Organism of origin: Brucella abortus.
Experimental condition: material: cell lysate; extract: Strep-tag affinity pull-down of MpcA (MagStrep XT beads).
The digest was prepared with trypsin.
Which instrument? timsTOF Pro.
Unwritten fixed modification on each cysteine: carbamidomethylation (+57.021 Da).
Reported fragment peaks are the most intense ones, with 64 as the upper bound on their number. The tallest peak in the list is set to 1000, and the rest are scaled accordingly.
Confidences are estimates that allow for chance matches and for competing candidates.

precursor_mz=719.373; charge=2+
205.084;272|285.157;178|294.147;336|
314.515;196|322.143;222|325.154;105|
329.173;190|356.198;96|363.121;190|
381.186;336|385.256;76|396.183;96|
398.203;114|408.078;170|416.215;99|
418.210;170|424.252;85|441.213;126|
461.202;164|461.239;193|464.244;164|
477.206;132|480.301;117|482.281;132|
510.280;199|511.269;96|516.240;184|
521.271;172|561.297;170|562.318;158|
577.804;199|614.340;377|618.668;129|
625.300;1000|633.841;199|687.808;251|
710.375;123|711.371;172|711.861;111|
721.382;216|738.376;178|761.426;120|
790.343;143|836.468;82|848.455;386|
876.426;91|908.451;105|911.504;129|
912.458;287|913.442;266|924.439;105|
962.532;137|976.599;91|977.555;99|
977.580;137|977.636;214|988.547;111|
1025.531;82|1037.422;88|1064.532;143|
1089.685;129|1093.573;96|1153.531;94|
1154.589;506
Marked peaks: y2 +M(+15.99)K = 294.147 | y3 +S = 381.186 | y5 +PF = 625.300 | y6 +L = 738.376 | y8 +SS = 912.458 | y9 +I = 1025.531 | y12^2 +LAG = 633.841 | b3 +NGL = 285.157 | b4 +A = 356.198 | y8-64 = 848.455 | y10-18 = 1064.532 | b5-17 = 396.183 | parent-18^2 = 710.375
Top hit: NGLAGISSLPFSM(+15.99)K
How sure: confident
Lower-ranked matches: none
Calculated mass: 1436.7334 Da; From protein: Aconitate hydratase (acnA, Q57FS8); Species: Brucella abortus; Stretches of unproven order: N1-G2, P10-F11, M13-K14